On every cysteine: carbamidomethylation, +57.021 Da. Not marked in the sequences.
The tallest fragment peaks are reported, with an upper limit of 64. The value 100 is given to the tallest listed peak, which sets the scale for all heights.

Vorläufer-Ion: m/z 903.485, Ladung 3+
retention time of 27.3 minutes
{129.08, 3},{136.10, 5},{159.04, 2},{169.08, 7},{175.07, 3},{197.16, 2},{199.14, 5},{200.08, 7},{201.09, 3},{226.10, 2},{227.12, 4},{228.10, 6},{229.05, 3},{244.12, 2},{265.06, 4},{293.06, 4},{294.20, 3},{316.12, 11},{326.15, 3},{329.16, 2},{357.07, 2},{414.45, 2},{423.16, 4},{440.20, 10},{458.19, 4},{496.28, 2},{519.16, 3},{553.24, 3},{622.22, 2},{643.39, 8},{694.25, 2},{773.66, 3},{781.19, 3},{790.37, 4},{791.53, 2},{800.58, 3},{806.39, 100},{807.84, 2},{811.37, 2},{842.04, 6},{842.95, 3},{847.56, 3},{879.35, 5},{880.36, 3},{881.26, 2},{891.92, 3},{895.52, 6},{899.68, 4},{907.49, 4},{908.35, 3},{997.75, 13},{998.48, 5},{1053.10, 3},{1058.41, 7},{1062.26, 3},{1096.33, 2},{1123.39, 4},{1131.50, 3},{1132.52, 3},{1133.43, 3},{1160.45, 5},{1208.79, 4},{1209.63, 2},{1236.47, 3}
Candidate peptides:
1) YEPPVEPVN(deam)GIVQPPVIPPAERPGR [high]
Formula: C124H194N32O36 | Share of listed intensity explained: 49% | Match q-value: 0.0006 | Source protein: Homeotic protein female sterile (fs(1)h, P13709) | Residues whose order the peaks leave open: Y1-E2, P3-V5, P7-V8, G10-Q13, P14-I17, P18-R22, P23-G24
Fragment ions:
175.07 y_1
265.06 a_2
293.06 b_2
329.16 y_3
440.20 y_8^2+
643.39 y_12^2+
806.39 y_23^3+
842.04 y_16^2+
879.35 y_8
880.36 y_8 isotope
899.68 y_17^2+
997.75 y_19^2+
1062.26 y_20^2+
1208.79 y_23^2+

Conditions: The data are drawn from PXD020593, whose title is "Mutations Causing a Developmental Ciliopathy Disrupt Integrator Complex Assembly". Species listed for the study: Drosophila melanogaster and Homo sapiens. The enzyme used for digestion was trypsin. Instrument for these spectra: Orbitrap Fusion. Fragments were measured at unit resolution, so match them within 0.5 m/z.